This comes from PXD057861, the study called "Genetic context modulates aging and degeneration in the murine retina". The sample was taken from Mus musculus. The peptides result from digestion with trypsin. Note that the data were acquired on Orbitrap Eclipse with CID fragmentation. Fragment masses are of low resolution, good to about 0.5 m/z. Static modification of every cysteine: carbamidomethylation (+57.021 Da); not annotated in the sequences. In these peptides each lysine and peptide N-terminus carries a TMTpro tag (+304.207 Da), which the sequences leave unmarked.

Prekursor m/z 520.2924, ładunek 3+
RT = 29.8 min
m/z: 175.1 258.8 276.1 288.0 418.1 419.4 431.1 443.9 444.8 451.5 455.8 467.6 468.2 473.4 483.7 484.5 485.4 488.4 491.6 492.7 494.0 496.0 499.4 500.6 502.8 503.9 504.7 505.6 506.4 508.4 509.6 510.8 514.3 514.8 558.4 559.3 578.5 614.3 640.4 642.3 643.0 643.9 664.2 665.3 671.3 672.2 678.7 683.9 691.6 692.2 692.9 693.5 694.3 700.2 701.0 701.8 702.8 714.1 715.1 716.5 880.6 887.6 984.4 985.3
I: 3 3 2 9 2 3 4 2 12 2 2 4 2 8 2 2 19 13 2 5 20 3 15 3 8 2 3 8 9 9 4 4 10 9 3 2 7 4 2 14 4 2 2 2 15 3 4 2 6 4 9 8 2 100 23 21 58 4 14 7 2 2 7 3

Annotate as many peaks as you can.
y1 at 175.1; b2²⁺ at 288.0; b1 at 419.4; b6²⁺ at 473.4; y4-H2O at 499.4; y4-H2O+i at 500.6; precursor-H2O³⁺ at 514.3; b2-NH3 at 558.4; b8²⁺ at 578.5; y5 at 614.3; b9²⁺ at 642.3; y6 at 671.3; b10²⁺ at 692.9; y9 at 984.4; y9+i at 985.3

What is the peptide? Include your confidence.
1. NRPSEGPLQTR, high